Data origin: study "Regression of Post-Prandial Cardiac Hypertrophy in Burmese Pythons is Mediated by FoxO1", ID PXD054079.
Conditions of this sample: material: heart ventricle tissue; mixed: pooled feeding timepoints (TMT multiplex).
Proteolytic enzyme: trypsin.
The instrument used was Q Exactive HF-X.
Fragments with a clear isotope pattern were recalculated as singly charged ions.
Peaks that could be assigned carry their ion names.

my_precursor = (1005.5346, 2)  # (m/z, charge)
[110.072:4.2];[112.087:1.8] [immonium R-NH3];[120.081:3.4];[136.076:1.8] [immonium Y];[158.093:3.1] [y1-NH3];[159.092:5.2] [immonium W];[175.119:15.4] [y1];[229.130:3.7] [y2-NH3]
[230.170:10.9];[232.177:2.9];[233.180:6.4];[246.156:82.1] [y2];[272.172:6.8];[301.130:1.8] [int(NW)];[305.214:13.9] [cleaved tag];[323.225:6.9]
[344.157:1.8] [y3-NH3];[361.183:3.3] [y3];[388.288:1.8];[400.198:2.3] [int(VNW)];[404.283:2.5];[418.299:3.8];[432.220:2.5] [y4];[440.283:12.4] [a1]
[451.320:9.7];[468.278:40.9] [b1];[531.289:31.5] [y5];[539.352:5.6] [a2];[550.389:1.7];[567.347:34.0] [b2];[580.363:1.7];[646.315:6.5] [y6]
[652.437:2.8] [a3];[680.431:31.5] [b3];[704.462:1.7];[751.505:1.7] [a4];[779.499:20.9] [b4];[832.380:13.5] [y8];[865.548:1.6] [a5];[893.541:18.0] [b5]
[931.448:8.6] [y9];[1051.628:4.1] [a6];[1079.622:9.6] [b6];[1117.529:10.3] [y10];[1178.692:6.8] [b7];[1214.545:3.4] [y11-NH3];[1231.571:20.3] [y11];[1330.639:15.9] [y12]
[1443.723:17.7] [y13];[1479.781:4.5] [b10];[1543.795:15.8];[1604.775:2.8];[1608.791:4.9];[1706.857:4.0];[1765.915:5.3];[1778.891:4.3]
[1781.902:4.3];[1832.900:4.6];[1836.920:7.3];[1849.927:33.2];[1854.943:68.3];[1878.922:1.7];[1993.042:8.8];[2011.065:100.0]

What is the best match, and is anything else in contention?
[TMTpro]-YVLVNWVGEDVADAR
Est. probability: 0.99

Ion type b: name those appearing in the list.
b1, b2, b3, b4, b5, b6, b7 and b10.

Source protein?
Drebrin (DBN1, A0A9F2NGA0), residues 80 to 94.

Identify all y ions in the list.
y1, y2, y3, y4, y5, y6, y8, y9, y10, y11, y12 and y13.